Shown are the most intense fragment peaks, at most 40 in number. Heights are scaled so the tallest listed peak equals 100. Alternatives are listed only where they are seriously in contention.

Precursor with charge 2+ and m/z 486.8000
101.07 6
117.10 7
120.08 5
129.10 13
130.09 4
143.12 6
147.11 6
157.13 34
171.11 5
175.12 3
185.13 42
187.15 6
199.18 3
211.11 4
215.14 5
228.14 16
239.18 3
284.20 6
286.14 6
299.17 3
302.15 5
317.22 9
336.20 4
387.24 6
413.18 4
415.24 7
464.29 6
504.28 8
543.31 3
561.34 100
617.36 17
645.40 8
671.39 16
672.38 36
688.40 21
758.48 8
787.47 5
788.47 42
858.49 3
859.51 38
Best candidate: LAVQPFGLK (confidence 99%)
Elemental formula: C47H77N11O11
Calculated monoisotopic mass: 971.5804 Da
Error: +5.2 ppm
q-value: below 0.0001
Protein: Dihydropteroate synthase (DEACI_0549, A0A8S0Y1S9)
Protein's organism: Acididesulfobacillus acetoxydans
Order not shown by the fragments: G7-L8
Peak identities: imm(Q) = 101.07 | imm(F) = 120.08 | y1-H2O = 129.10 | y1-NH3 = 130.09 | internal AV-CO = 143.12 | y1 = 147.11 | a2 = 157.13 | internal AV = 171.11 | b2 = 185.13 | internal VQ = 228.14 | b3 = 284.20 | internal AVQ = 299.17 | internal PFG = 302.15 | y3 = 317.22 | internal PFGL = 415.24 | y4 = 464.29 | y5 = 561.34 | y6-NH3 = 672.38 | y7 = 788.47 | y8 = 859.51

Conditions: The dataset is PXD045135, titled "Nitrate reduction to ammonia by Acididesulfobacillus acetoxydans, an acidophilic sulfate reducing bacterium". Derived from Acididesulfobacillus acetoxydans. Sample details: strain: DSM 29876; material: cells; medium: anoxic basal medium with glycerol and yeast extract; time: mid-exponential phase; treatment: nitrate as electron acceptor (20 mM nitrate). Enzyme: trypsin. Spectra from Orbitrap Exploris 480, fragmentation method HCD.